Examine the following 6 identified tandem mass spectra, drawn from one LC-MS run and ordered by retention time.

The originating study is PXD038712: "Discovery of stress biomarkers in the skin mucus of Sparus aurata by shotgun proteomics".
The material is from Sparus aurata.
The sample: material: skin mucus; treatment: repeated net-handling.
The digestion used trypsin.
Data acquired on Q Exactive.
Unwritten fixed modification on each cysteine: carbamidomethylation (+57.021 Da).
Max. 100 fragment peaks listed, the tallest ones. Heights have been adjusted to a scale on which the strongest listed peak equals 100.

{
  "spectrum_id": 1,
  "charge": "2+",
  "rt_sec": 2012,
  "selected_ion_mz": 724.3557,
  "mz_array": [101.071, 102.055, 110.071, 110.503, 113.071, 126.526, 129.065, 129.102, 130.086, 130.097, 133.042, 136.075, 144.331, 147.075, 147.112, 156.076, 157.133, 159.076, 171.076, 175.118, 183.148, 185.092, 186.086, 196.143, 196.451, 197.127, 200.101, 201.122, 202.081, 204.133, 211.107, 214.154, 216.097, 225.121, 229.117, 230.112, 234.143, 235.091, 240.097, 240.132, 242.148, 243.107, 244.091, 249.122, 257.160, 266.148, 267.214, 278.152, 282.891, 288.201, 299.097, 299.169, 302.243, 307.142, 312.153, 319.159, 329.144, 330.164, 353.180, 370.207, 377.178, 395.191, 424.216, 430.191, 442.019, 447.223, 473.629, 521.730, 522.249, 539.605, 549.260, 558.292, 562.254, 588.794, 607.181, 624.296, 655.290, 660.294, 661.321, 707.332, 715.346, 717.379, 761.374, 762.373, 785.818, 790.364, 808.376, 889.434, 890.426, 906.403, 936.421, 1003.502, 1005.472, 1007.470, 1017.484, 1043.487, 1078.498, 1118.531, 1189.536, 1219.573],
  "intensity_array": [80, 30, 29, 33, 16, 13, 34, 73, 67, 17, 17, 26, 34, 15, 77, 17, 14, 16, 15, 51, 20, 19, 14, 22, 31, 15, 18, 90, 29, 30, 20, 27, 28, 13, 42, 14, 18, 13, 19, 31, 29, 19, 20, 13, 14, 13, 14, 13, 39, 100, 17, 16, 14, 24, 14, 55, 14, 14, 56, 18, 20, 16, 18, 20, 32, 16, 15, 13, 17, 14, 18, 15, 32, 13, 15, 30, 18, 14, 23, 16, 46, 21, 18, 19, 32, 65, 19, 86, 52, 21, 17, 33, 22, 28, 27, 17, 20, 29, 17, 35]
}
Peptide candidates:
* EVTTQVEVDSQGR - very strong, 99%
Calculated mass: 1446.6951 Da | Precursor mass error: +1.2 ppm | Bond coverage: 9 of 12 | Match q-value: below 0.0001 | Protein: Ribosome quality control complex subunit NEMF (NEMF, A0A671V5B2) | Position in protein: 792-804
Peak labels: {"Imm-Q": 101.071, "a1+": 102.055, "y1+": 175.118, "a2+": 201.122, "b2-H2O+": 211.107, "b2+": 229.117, "b3-H2O+": 312.153, "b3+": 330.164, "int. VDSQ": 430.191, "y4+": 447.223, "y5+": 562.254, "y6+": 661.321, "p-H2O++": 715.346, "y7+": 790.364, "y8+": 889.434, "y9+": 1017.484, "y10+": 1118.531, "y11+": 1219.573}
Probably mixed in: QLQAAQTSAEICK [z=2] - y1+ 147.112, b2+ 242.148, y2+ 307.142, b3+ 370.207, y6+ 707.332, y7+ 808.376, y9+ 1007.470

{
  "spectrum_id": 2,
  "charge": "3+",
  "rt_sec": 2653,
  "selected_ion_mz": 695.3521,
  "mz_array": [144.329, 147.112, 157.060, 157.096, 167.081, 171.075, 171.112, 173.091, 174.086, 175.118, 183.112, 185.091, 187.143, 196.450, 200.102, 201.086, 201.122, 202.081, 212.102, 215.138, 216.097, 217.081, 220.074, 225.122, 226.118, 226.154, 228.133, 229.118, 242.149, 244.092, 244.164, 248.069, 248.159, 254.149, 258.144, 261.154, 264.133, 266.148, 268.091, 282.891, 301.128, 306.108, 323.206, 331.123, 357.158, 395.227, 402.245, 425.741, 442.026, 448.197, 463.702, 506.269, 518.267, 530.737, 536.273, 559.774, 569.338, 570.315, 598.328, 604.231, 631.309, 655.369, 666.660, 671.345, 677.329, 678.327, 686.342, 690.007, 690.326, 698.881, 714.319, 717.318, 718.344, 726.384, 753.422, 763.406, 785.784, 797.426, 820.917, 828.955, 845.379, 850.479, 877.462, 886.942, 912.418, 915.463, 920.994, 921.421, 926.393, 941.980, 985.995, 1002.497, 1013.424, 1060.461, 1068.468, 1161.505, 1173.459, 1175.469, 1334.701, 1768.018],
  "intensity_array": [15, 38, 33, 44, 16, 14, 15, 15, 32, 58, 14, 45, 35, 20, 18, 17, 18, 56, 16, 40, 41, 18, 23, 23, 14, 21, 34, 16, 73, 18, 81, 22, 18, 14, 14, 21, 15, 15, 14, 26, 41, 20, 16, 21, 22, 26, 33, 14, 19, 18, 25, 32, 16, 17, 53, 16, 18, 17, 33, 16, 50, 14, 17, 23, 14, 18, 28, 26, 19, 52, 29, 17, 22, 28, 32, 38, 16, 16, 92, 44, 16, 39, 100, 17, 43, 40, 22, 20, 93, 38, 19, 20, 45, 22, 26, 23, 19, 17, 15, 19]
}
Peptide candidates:
* NSELDESGIKPRPGSDVQR - very strong, 99%
Calculated mass: 2083.0294 Da | Precursor mass error: +2.4 ppm | Bond coverage: 10 of 18 | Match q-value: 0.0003 | Protein: MAP/microtubule affinity-regulating kinase 3 (MARK2, A0A671TQI2) | Position in protein: 360-378
Peak labels: {"a2+": 174.086, "y1+": 175.118, "b2+": 202.081, "int. SGI": 258.144, "b3+": 331.123, "y3+": 402.245, "y9++": 506.269, "y10++": 570.315, "y12++": 655.369, "y13++": 698.881, "y14++": 763.406, "y15++": 820.917, "y16++": 877.462, "y17++": 941.980}

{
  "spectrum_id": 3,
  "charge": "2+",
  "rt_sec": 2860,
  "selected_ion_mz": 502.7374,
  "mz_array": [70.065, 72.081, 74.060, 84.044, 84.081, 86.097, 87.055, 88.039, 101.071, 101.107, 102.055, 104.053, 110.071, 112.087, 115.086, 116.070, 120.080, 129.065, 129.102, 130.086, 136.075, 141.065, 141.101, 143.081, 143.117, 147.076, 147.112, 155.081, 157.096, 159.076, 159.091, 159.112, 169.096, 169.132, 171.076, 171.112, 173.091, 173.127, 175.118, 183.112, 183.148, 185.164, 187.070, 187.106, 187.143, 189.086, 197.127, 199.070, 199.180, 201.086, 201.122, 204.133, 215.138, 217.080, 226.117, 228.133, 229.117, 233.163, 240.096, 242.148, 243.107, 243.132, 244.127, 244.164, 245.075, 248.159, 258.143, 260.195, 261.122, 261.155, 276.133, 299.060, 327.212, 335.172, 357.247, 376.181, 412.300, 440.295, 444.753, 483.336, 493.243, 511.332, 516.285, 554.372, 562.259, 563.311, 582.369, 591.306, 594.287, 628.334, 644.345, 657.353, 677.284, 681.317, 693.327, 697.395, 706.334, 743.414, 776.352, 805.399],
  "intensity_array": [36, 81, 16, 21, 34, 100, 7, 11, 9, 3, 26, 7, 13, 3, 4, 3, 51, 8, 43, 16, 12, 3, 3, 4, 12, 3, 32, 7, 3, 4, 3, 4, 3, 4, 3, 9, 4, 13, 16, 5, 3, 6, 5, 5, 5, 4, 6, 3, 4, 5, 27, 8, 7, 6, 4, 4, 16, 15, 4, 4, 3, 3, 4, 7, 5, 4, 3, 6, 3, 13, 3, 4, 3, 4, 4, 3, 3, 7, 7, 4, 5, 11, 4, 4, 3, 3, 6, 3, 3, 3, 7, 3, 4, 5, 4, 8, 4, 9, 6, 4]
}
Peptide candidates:
* VEVDWDNK - very strong, 99%
Calculated mass: 1003.4611 Da | Precursor mass error: -0.8 ppm | Bond coverage: 6 of 7 | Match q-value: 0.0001 | Protein: Plastin-3 (LOC115568982, A0A671WPF7) | Position in protein: 419-426
Peak labels: {"Imm-V": 72.081, "Imm-E-H2O": 84.044, "Imm-K-NH3": 84.081, "Imm-N": 87.055, "Imm-D": 88.039, "Imm-K": 101.107, "Imm-E": 102.055, "y1-H2O+": 129.102, "y1-NH3+": 130.086, "y1+": 147.112, "Imm-W": 159.091, "a2+": 201.122, "b2+": 229.117, "y2-NH3+": 244.127, "y2+": 261.155, "y3+": 376.181, "y4+": 562.259, "y5+": 677.284, "y6+": 776.352}

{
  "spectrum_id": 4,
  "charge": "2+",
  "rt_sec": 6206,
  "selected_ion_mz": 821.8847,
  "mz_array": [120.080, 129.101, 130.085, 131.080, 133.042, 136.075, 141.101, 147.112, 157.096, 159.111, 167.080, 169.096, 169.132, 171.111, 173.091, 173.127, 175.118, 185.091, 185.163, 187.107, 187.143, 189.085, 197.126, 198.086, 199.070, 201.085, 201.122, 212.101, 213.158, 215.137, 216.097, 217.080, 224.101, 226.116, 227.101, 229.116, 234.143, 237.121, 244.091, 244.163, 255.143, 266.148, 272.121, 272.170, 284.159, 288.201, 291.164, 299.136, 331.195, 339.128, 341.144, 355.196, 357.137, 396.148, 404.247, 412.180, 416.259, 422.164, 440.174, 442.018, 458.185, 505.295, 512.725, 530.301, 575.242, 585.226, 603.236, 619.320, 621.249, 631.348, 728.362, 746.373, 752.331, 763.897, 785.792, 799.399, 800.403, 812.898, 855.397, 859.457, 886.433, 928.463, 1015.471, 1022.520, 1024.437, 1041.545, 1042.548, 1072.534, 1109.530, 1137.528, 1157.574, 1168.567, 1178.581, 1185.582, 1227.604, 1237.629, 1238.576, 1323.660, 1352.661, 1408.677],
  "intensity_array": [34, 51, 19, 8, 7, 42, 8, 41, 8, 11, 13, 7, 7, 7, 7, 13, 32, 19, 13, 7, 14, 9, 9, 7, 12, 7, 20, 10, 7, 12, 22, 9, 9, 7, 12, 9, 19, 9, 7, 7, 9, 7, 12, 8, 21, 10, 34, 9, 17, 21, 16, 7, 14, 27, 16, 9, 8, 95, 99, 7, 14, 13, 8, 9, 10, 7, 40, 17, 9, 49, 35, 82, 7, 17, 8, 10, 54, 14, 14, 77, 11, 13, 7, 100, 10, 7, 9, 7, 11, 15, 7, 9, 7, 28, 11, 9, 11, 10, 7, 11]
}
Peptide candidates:
* (pyro)-QSGTTYYIDTNQLR - strong, 90%
Calculated mass: 1641.7635 Da | Precursor mass error: -5.2 ppm | Bond coverage: 11 of 13 | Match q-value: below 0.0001 | Protein: Actin-like protein 6A (ACTL6A, A0A671YZZ8) | Position in protein: 64-77
Peak labels: {"Imm-Y": 136.075, "y1+": 175.118, "b2+": 199.070, "y2+": 288.201, "b4-H2O+": 339.128, "b4+": 357.137, "y3+": 416.259, "b5-H2O+": 440.174, "b5+": 458.185, "y4+": 530.301, "b6-H2O+": 603.236, "b6+": 621.249, "y5+": 631.348, "y6-H2O+": 728.362, "y6+": 746.373, "y7+": 859.457, "y8+": 1022.520, "y9+": 1185.582}

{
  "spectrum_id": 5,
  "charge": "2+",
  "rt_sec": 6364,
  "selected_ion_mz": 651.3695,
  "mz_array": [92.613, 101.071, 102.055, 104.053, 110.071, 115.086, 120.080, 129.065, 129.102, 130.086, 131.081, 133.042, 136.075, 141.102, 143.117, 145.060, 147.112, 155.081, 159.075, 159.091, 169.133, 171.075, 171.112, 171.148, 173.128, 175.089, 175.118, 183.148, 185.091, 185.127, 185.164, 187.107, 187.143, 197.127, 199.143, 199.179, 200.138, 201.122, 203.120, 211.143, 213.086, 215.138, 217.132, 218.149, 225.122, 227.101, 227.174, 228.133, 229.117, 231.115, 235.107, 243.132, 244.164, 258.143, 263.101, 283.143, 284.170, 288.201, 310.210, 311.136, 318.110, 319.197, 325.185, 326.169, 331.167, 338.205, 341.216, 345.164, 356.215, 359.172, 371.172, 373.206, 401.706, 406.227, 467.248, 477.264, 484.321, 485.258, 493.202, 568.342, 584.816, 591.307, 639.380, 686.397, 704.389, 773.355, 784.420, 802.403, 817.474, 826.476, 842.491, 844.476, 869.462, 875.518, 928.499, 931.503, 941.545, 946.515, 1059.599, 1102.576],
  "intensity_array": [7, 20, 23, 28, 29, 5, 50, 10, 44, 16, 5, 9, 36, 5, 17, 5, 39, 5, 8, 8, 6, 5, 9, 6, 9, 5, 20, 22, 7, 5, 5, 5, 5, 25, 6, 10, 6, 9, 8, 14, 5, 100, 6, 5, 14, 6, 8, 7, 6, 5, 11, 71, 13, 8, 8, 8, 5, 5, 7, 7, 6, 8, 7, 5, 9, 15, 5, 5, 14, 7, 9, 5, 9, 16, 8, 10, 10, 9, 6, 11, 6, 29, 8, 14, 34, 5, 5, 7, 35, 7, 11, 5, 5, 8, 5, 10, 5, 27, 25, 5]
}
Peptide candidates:
* EILELLNASTAK - very strong, 99%
Calculated mass: 1300.7238 Da | Precursor mass error: +0.5 ppm | Bond coverage: 10 of 11 | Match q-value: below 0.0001 | Protein: mRNA m(6)A methyltransferase (METTL3, A0A671UJ45) | Position in protein: 250-261
Peak labels: {"a1+": 102.055, "y1-H2O+": 129.102, "y1-NH3+": 130.086, "y1+": 147.112, "y2-H2O+": 200.138, "y2-NH3+": 201.122, "a2+": 215.138, "y2+": 218.149, "b2-H2O+": 225.122, "b2+": 243.132, "y3+": 319.197, "b3-H2O+": 338.205, "int. LLN": 341.216, "b3+": 356.215, "y4+": 406.227, "b4-H2O+": 467.248, "y5+": 477.264, "b4+": 485.258, "y6+": 591.307, "y7+": 704.389, "y8+": 817.474, "y9-H2O+": 928.499, "y9+": 946.515, "y10+": 1059.599}

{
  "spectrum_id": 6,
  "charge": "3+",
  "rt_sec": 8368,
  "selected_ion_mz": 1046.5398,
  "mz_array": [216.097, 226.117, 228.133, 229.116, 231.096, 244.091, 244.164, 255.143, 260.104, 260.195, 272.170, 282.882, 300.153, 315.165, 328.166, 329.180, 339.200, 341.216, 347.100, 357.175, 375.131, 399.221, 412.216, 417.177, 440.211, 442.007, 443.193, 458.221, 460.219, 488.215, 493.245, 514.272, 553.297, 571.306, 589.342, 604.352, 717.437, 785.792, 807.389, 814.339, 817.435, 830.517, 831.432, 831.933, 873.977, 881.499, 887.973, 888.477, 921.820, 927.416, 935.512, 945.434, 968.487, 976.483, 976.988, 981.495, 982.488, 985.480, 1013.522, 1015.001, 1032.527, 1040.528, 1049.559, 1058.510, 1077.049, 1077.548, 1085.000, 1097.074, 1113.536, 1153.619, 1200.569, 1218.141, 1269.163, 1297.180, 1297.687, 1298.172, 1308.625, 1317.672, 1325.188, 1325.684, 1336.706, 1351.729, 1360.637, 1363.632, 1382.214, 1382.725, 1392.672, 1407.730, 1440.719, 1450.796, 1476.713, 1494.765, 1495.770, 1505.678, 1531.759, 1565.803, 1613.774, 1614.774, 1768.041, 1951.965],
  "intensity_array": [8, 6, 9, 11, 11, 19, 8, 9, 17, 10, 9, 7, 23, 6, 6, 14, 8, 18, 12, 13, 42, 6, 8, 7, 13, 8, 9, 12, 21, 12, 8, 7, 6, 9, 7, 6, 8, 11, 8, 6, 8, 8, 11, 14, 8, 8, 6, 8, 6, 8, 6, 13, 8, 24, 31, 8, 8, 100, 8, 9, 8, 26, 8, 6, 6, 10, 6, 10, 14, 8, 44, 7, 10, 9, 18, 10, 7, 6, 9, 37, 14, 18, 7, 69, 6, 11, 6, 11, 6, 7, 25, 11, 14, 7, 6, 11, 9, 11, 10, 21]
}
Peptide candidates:
* MGADLGGTEILKPLQHIYSQPCITNQPR - strong, 90%
Calculated mass: 3136.5798 Da | Precursor mass error: +5.7 ppm | Bond coverage: 17 of 27 | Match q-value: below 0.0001 | Protein: von Willebrand factor A domain containing 5A (LOC115566878, A0A671VZT6) | Position in protein: 359-386
Peak labels: {"int. SQ": 216.097, "int. QP": 226.117, "int. LGG": 228.133, "int. DL": 229.116, "int. TE": 231.096, "int. GAD": 244.091, "y2-NH3+": 255.143, "b3+": 260.104, "y2+": 272.170, "int. ADL": 300.153, "int. ITN": 329.180, "int. PLQ": 339.200, "int. GADL": 357.175, "b4+": 375.131, "a5+": 460.219, "b5+": 488.215, "y8++": 493.245, "y4+": 514.272, "int. PLQHI": 589.342, "y13++": 807.389, "b9-H2O+": 814.339, "b16++": 831.432, "b16++ iso1": 831.933, "b17++": 887.973, "b17++ iso1": 888.477, "b10-H2O+": 927.416, "b10+": 945.434, "y16++": 976.483, "y16++ iso1": 976.988, "y8+": 985.480, "y17++": 1040.528, "b11+": 1058.510, "b20++": 1077.049, "b20++ iso1": 1077.548, "y18++": 1097.074, "y9+": 1113.536, "y19++": 1153.619, "y10+": 1200.569, "y20++": 1218.141, "y22++": 1297.180, "y22++ iso1": 1297.687, "y23++": 1325.684, "y11+": 1363.632, "y24++": 1382.214, "y24++ iso1": 1382.725, "y12+": 1476.713, "y27-H2O++": 1494.765, "y13+": 1613.774, "y13+ iso1": 1614.774, "y16+": 1951.965}